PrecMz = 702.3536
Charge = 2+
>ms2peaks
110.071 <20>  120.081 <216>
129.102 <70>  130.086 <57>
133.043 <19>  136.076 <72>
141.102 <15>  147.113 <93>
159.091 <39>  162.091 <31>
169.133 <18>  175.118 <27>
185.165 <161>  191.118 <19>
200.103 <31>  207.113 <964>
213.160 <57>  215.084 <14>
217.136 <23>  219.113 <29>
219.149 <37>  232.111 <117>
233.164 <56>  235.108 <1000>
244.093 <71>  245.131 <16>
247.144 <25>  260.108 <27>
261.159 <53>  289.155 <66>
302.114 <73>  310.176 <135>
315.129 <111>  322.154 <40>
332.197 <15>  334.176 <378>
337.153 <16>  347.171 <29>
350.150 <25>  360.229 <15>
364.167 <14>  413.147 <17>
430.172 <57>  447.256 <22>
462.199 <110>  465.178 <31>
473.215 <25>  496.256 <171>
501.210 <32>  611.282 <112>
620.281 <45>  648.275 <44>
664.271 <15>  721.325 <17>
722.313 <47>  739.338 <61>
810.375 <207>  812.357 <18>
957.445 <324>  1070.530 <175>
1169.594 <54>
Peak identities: 147.11 -> y1 +K | 310.18 -> y2 +Y | 496.26 -> y3 +W | 611.28 -> y4 +D | 739.34 -> y5 +Q | 810.38 -> y6 +A | 957.45 -> y7 +F | 1070.53 -> y8 +I | 1169.59 -> y9 +V | 235.11 -> b2 +SF | 334.18 -> b3 +V | 447.26 -> b4 +I | 129.10 -> y1-H2O | 130.09 -> y1-NH3 | 721.33 -> y5-H2O | 722.31 -> y5-NH3 | 207.11 -> a2 | 185.17 -> internal-VI-CO | 191.12 -> internal-FA-CO | 200.10 -> internal-AQ | 213.16 -> internal-VI | 219.11 -> internal-FA | 219.15 -> internal-FV-CO | 233.16 -> internal-IF-CO | 244.09 -> internal-QD | 247.14 -> internal-FV | 261.16 -> internal-IF | 302.11 -> internal-DW | 315.13 -> internal-AQD | 322.15 -> internal-WY-CO | 332.20 -> internal-IFA | 347.17 -> internal-FAQ | 350.15 -> internal-WY | 360.23 -> internal-FVI | 430.17 -> internal-QDW | 462.20 -> internal-FAQD | 465.18 -> internal-DWY | 501.21 -> internal-AQDW | 120.08 -> imm(F) | 136.08 -> imm(Y) | 159.09 -> imm(W)
Leading candidate: SFVIFAQDWYK
Confidence: almost certain
Modified residues: none
Molecular formula: C70H94N14O17
Theoretical neutral mass: 1402.6921 Da
Bond coverage: 9 of 10
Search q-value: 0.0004
Precursor neutral mass: 1402.693 Da
Order not shown by the fragments: S1-F2

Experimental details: The study covers Spodoptera frugiperda and Trichoplusia ni. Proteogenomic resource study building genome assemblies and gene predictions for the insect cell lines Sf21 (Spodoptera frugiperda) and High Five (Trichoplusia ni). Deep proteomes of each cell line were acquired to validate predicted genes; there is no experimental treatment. Sample conditions: strain: Sf21; material: cells; extract: tryptic peptides, high pH reversed-phase prefractionated; method: MaxQuant Andromeda peak list, HCD FTMS. The digesting enzyme was trypsin. Fragment m/z values are singly charged equivalents where a charge could be assigned, and as recorded otherwise.